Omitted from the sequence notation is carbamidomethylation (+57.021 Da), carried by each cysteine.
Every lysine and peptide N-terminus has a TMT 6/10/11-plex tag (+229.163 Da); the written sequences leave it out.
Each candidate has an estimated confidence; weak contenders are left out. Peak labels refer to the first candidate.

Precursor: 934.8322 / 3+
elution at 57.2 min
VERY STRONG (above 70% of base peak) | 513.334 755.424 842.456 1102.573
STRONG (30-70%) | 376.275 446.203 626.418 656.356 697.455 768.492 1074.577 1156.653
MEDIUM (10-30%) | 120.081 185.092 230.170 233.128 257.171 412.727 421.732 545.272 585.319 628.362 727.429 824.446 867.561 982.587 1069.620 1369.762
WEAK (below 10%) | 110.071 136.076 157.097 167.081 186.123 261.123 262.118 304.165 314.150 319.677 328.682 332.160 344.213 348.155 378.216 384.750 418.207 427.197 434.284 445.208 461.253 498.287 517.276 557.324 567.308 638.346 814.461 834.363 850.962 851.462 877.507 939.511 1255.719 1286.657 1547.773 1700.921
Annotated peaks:
* 110.071 = Imm-H
* 120.081 = Imm-F
* 136.076 = Imm-Y
* 157.097 = SP-28 internal
* 167.081 = SP-18 internal
* 185.092 = SP internal
* 230.170 = intact tag
* 233.128 = PY-28 internal
* 257.171 = y2^2
* 261.123 = PY internal
* 262.118 = FN internal
* 314.150 = PSF-18 internal
* 332.160 = PSF internal
* 344.213 = b2
* 348.155 = SPY internal
* 376.275 = y1
* 384.750 = y5^2
* 434.284 = y6^2
* 445.208 = SPYP internal
* 446.203 = PSFN internal
* 498.287 = b4
* 513.334 = y2
* 545.272 = PSFNV internal
* 557.324 = a5
* 567.308 = b5-18
* 585.319 = b5
* 626.418 = y3
* 628.362 = y10^2
* 638.346 = b6-18
* 656.356 = b6
* 697.455 = y4
* 727.429 = a7
* 755.424 = b7
* 768.492 = y5
* 814.461 = a8
* 824.446 = b8-18
* 842.456 = b8
* 850.962 = y14^2
* 851.462 = y14^2 isotope
* 867.561 = y6
* 939.511 = b9
* 982.587 = y7
* 1069.620 = y8
* 1074.577 = a10
* 1102.573 = b10
* 1156.653 = y9
* 1255.719 = y10
* 1286.657 = b12
* 1369.762 = y11
* 1547.773 = b14
* 1700.921 = y14
Putative peptide: GGPGSAVSPYPSFNVSSDVAALHK
Estimated confidence: very high, 99%
Formula: C120[13C]8H198N30[15N]2O38; Monoisotopic mass: 2801.4754 Da; Precursor mass error: -0.2 ppm; Share of listed intensity explained: 92%; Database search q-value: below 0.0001; Taxon: Mus musculus; Observed mass: 2801.475 Da; Order not shown by the fragments: G1-G2, P3-G4, P11-S12

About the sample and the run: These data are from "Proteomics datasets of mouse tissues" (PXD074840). The biological source of the sample is Mus musculus. Peptides were produced with trypsin as the protease. Spectra were recorded on Orbitrap Exploris 240 using HCD fragmentation.